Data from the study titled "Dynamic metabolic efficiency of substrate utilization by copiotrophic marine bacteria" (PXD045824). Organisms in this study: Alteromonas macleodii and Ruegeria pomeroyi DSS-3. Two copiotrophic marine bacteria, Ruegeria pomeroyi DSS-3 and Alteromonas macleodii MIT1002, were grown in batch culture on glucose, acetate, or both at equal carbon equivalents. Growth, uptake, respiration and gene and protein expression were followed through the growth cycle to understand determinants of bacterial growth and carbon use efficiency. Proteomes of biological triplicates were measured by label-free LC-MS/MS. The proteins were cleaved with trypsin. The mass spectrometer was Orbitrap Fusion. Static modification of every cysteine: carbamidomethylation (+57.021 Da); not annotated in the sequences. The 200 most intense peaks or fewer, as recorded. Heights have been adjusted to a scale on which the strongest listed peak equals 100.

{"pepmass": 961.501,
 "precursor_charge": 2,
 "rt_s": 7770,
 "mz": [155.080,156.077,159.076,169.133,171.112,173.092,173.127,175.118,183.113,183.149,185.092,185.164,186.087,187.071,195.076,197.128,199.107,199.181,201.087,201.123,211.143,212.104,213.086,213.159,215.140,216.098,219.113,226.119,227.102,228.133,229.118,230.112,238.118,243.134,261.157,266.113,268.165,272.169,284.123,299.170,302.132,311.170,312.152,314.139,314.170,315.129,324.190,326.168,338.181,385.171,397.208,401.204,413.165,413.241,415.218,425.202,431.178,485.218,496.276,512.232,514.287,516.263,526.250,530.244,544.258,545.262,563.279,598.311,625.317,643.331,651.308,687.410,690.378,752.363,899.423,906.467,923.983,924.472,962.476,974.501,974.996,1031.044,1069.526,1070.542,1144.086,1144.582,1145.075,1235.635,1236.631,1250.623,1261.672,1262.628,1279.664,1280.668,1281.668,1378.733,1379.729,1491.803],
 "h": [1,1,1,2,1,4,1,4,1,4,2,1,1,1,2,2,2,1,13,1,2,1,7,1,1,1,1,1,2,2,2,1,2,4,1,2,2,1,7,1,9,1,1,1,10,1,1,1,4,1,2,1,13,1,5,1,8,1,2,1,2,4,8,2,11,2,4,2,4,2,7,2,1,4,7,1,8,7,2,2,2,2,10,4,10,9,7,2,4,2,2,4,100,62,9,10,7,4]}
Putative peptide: ETAELVPLGLFTPSEYR (near certain, 99%)
Modified residues: none | Formula: C88H136N20O28 | Theoretical neutral mass: 1920.9833 Da | Organism: Ruegeria pomeroyi | Residues whose order the peaks leave open: E1-A3, P7-L8, G9-L10, P13-E15
Annotated peaks:
y11+ 1279.664
y11+ 13C 1280.668
int. AE 201.087
b4-H2O+ 413.165
b5+ 544.258
y12+ 1378.733
y9+ 1069.526
int. AEL 314.170
y11+ 13C2 1281.668
b3+ 302.132
b4+ 431.178
b5-H2O+ 526.250
y7+ 899.423
b3-H2O+ 284.123
y12+ 13C 1379.729
y5+ 651.308
b2-H2O+ 213.086
int. TAEL 415.218
y1+ 175.118
b6-H2O+ 625.317
y6+ 752.363
y2+ 338.181
y13+ 1491.803
int. TA 173.092
int. EL 243.134
a5+ 516.263
int. PL-CO 183.149
y11-NH3+ 1262.628
int. TP 199.107
int. VP 197.128
b6+ 643.331
int. VP-CO 169.133
int. PL 211.143
y11-H2O+ 1261.672
int. PS 185.092
b5+ 13C 545.262
int. PLG 268.165
int. TA-H2O 155.080
int. LG 171.112
int. EL-CO 215.140
int. LV 213.159
int. AELV 413.241
int. LF 261.157
int. LV-CO 185.164